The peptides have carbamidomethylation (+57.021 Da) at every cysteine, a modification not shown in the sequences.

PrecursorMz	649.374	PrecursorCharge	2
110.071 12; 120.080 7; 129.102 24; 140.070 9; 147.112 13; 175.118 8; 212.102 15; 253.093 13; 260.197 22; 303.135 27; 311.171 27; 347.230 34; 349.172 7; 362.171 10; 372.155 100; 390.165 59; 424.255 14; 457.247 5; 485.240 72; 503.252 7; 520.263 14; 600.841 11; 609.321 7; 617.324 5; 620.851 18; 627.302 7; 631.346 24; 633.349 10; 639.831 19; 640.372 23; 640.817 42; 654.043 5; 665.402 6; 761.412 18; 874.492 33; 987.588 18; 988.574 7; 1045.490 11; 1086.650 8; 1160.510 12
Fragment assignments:
* 175.118 = y1 +R
* 520.263 = y4 +GKC
* 633.349 = y5 +I
* 761.412 = y6 +Q
* 874.492 = y7 +L
* 987.588 = y8 +I
* 1086.650 = y9 +V
* 600.841 = y10(2+) +N
* 212.102 = b2 +PN
* 311.171 = b3 +V
* 424.255 = b4 +I
* 665.402 = b6 +LQ
* 640.372 = p-18(2+)
Candidates, best first:
1. PNVILQIGKCR: 0.99
PTMs: only the fixed ones; Chemical formula: C56H100N18O15S; Observed mass: 1296.733 Da; Order taken from the database: G8-C10

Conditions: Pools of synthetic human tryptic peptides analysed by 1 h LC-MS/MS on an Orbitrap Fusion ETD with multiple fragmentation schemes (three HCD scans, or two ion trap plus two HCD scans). Fragmentation mode: HCD. Sample: chemically synthesised peptides.